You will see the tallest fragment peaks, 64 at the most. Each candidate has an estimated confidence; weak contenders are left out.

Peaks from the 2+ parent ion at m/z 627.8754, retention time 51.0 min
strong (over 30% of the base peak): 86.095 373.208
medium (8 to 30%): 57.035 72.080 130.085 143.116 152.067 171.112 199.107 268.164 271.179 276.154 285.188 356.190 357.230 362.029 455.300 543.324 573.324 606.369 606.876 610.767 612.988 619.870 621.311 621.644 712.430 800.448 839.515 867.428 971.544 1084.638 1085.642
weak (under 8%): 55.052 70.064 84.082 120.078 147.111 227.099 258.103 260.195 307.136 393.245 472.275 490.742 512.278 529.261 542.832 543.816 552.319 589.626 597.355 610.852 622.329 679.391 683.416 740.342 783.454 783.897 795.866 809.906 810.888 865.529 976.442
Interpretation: AVIK[Carbamyl]NLTVPEK (fairly confident)
Chemical formula: C56H99N15O17 | Explained intensity: 46% | Bond coverage: 8 of 10 | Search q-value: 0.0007 | Protein: Annexin (L484_022108, W9QYY2) | Protein positions: 234-244 | Stretches of unproven order: A1-V2, N5-L6
Peak labels: [(147.111, "y(1)"), (276.154, "y(2)"), (373.208, "y(3)"), (472.275, "y(4)"), (573.324, "y(5)"), (800.448, "y(7)"), (971.544, "y(8)"), (1084.638, "y(9)"), (171.112, "b(2)"), (455.300, "b(4)"), (130.085, "y(1)-17"), (552.319, "b(5)-17"), (143.116, "a(2)"), (70.064, "imm(P)"), (72.080, "imm(V)"), (86.095, "imm(L/I)")]

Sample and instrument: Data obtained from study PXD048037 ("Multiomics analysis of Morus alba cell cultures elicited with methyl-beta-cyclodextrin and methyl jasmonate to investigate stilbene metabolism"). This one is from Morus alba. The sample: material: suspension culture cells; extract: total protein, phenol extraction, tryptic digest. Proteins were cut into peptides with trypsin. Peptides were fragmented with CID and the spectra were recorded on 6550 iFunnel Q-TOF LC/MS.